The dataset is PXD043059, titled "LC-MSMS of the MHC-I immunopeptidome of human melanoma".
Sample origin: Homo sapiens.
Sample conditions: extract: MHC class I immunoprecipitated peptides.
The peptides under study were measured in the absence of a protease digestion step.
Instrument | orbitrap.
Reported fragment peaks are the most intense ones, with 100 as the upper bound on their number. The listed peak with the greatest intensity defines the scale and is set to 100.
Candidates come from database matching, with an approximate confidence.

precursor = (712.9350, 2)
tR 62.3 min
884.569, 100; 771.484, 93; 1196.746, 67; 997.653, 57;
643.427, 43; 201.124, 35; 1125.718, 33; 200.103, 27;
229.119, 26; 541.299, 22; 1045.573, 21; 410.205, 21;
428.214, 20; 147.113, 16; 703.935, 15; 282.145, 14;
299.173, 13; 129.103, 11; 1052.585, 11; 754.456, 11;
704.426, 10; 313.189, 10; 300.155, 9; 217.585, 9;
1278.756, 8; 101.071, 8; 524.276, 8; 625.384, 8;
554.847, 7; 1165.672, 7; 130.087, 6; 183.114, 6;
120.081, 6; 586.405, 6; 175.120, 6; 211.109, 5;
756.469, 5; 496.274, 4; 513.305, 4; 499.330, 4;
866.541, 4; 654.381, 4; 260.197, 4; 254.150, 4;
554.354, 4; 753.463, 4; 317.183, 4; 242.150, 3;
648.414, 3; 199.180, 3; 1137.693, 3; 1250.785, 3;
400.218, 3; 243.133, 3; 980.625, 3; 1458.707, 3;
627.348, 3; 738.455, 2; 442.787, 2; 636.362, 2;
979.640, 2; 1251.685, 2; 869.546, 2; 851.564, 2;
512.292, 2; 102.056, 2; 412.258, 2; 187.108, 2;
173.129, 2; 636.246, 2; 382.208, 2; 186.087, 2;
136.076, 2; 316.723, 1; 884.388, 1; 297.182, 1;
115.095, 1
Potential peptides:
1) EVAQLIQGGRLIK: confident, 99%
Modified residues: none
Molecular formula: C63H113N19O18
Monoisotopic mass: 1423.8511 Da
Error: +3.1 ppm
Bond coverage: 11 of 12
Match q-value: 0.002
From protein: Mitochondrial pyruvate carrier 1 (MPC1, Q9Y5U8)
Peak assignments: 101.071 = imm Q; 102.056 = a1; 129.103 = y1-H2O; 130.087 = y1-NH3; 147.113 = y1; 186.087 = QG internal; 200.103 = AQ internal; 201.124 = a2; 211.109 = b2-H2O; 229.119 = b2; 242.150 = QL internal; 260.197 = y2; 282.145 = b3-H2O; 299.173 = VAQ internal; 300.155 = b3; 313.189 = AQL internal; 400.218 = a4; 410.205 = b4-H2O; 412.258 = VAQL internal; 428.214 = b4; 442.787 = y8(2+); 499.330 = y9(2+); 513.305 = a5; 524.276 = b5-NH3; 541.299 = b5; 554.847 = y10-NH3(2+); 586.405 = y5; 643.427 = y6; 648.414 = y12(2+); 654.381 = b6; 703.935 = p-H2O(2+); 704.426 = p-NH3(2+); 754.456 = y7-NH3; 771.484 = y7; 884.569 = y8; 980.625 = y9-NH3; 997.653 = y9; 1052.585 = b10; 1125.718 = y10; 1165.672 = b11; 1196.746 = y11; 1278.756 = b12